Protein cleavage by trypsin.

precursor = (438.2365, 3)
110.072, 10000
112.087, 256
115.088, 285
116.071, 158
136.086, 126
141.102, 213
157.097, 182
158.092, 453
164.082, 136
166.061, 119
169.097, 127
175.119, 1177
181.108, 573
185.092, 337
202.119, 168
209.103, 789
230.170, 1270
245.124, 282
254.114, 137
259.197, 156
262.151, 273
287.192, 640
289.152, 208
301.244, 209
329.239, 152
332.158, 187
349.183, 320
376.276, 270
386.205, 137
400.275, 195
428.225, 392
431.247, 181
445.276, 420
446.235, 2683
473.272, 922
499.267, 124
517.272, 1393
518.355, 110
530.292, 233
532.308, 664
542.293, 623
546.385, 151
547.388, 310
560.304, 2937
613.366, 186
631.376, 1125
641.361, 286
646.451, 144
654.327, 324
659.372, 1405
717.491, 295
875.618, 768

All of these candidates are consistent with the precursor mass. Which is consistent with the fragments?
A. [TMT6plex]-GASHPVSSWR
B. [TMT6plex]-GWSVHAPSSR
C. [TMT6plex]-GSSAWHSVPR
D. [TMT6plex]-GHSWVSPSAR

Answer: B
Matched b and y ions stand at 2 for A, 10 for B, 3 for C and 4 for D.

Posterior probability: 0.99
Peak identities:
mz,ion
110.072,H immonium
112.087,R-NH3 immonium
141.102,int AP-CO
157.097,int PS-CO
158.092,y1-NH3+
169.097,int AP
175.119,y1+
181.108,int HA-CO
185.092,int PS
209.103,int HA
230.170,whole tag
245.124,y2-NH3+
259.197,a1+
262.151,y2+
287.192,b1+
332.158,y3-NH3+
349.183,y3+
428.225,y4-H2O+
445.276,a2+
446.235,y4+
473.272,b2+
499.267,y5-H2O+
517.272,y5+
532.308,a3+
542.293,b3-H2O+
560.304,b3+
631.376,a4+
641.361,b4-H2O+
654.327,y6+
659.372,b4+